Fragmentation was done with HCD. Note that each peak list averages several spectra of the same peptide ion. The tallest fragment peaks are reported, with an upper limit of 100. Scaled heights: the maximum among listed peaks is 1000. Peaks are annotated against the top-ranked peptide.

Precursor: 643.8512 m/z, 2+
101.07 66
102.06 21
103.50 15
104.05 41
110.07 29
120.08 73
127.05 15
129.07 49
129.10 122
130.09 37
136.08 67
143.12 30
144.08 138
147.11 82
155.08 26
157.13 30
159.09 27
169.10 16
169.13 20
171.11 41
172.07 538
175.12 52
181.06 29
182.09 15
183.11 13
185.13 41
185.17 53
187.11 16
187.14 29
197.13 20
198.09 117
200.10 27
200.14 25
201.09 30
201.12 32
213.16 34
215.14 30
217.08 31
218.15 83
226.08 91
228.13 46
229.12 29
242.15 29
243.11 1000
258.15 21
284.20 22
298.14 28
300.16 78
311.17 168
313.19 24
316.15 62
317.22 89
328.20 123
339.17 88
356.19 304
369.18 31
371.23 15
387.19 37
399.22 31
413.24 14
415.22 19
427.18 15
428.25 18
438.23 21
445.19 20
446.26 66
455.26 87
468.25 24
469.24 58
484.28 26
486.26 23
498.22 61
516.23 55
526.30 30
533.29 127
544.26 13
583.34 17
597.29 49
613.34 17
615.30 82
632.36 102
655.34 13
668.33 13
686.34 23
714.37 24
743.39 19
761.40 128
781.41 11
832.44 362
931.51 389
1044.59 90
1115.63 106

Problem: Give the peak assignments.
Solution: immonium Q (101.07), immonium E (102.06), y1-H2O+ (129.10), y1-NH3+ (130.09), int(VA-CO) (143.12), a1+ (144.08), y1+ (147.11), int(AI-CO) (157.13), int(VS-H2O) (169.10), int(VA) (171.11), b1+ (172.07), int(AI) (185.13), int(IV-CO) (185.17), int(VS) (187.11), y2-H2O+ (200.14), int(AE) (201.09), y2-NH3+ (201.12), int(IV) (213.16), int(SE) (217.08), y2+ (218.15), b2-NH3+ (226.08), int(EV) (229.12), b2+ (243.11), int(AIV) (284.20), int(EVS-H2O) (298.14), int(VAE) (300.16), int(EVS) (316.15), y3+ (317.22), a3+ (328.20), b3-NH3+ (339.17), b3+ (356.19), int(AEVS) (387.19), int(VAEV) (399.22), int(IVAE) (413.24), int(VSEV) (415.22), y4-H2O+ (428.25), b4-NH3+ (438.23), int(EVSE) (445.19), y4+ (446.26), b4+ (455.26), b5+ (526.30), y5+ (533.29), y6+ (632.36), b6+ (655.34), y7-H2O+ (743.39), y7+ (761.40), y8+ (832.44), y9+ (931.51), y10+ (1044.59), y11+ (1115.63)

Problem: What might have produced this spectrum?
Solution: [Carbamyl]-QAIVAEVSEVAK
P(correct): 99%

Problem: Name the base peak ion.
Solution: What appears at m/z 243.11 is b2+, namely the first 2 residues (QA), charge 1+.

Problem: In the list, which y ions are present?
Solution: y1, y2, y3, y4, y5, y6, y7, y8, y9, y10 and y11.

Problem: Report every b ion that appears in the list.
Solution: b1, b2, b3, b4, b5 and b6.

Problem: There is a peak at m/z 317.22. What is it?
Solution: The signal at m/z 317.22 corresponds to y3+, namely the last 3 residues (VAK), charge 1+.